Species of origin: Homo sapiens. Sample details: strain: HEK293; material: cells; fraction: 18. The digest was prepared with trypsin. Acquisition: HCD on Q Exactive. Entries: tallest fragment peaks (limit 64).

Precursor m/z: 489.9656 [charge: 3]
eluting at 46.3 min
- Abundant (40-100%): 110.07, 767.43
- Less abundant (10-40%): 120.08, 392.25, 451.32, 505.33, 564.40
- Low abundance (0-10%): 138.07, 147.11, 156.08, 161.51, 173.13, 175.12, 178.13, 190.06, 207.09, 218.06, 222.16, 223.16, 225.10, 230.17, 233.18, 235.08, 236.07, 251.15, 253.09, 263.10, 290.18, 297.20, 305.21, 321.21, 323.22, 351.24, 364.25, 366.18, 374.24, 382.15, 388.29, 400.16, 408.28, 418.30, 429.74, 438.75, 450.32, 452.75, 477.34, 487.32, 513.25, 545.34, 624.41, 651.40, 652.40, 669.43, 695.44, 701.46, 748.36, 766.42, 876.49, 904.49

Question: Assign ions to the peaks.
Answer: 451.32 y1 +K(tmtpro); 564.40 y2 +I; 701.46 y3 +H; 351.24 y3^2; 392.25 b1 +(tmtpro)-S; 505.33 b2 +I; 652.40 b3 +F; 767.43 b4 +D; 904.49 b5 +H; 452.75 b5^2; 487.32 b2-18; 364.25 a1; 477.34 a2; 624.41 a3; 876.49 a5; 223.16 internal-HI-28; 225.10 internal-DH-28; 251.15 internal-HI; 253.09 internal-DH; 263.10 internal-FD; 366.18 internal-DHI; 400.16 internal-FDH; 513.25 internal-IFDH; 110.07 imm H; 120.08 imm F; 305.21 tag ion

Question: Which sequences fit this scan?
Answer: {"(tmtpro)-SIFDHIK(tmtpro)": 0.99}

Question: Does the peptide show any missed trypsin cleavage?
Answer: Missed cleavages: none.

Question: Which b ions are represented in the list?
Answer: b1, b2, b3, b4 and b5.

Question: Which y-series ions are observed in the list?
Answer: y1, y2 and y3.